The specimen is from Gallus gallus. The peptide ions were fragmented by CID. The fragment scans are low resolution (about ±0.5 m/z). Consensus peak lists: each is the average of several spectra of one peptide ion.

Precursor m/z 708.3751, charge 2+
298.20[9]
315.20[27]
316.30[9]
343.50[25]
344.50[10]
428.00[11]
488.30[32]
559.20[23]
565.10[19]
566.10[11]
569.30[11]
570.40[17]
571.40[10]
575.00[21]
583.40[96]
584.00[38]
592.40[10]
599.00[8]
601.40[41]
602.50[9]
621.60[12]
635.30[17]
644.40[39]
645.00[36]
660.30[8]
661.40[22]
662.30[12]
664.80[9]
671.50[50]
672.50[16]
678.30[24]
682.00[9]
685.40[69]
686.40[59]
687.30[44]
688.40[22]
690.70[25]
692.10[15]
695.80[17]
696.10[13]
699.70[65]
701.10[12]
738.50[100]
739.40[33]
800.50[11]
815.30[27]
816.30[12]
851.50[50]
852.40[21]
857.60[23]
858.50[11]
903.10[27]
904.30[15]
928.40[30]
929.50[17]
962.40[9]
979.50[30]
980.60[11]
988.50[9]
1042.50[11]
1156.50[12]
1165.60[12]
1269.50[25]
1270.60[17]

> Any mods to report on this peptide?
No reportable modification.

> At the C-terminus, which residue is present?
Lysine [K].

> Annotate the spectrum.
y4 at 488.30; y5 at 601.40; y6 at 738.50; y7 at 851.50; y8 at 979.50; y9 at 1165.60; y9²⁺ at 583.40; y10²⁺ at 664.80; b4 at 565.10; b5 at 678.30; b6 at 815.30; b7 at 928.40; b8 at 1042.50; b9 at 1156.50; b10 at 1269.50; b5-H2O at 660.30; precursor-H2O²⁺ at 699.70; y5 isotope at 602.50; y6 isotope at 739.40; b6 isotope at 816.30; y7 isotope at 852.40; b7 isotope at 929.50; y8 isotope at 980.60; b10 isotope at 1270.60

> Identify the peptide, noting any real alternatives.
  SYWQIHLNNIK, probability 99%

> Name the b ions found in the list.
b4, b5, b6, b7, b8, b9 and b10.

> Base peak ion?
m/z 738.50, ion y6, the last 6 residues (HLNNIK), charge 1+.

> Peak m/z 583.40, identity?
m/z 583.40 = y9²⁺; the last 9 residues (WQIHLNNIK), charge 2+.

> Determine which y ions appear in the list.
y4, y5, y6, y7, y8, y9 and y10.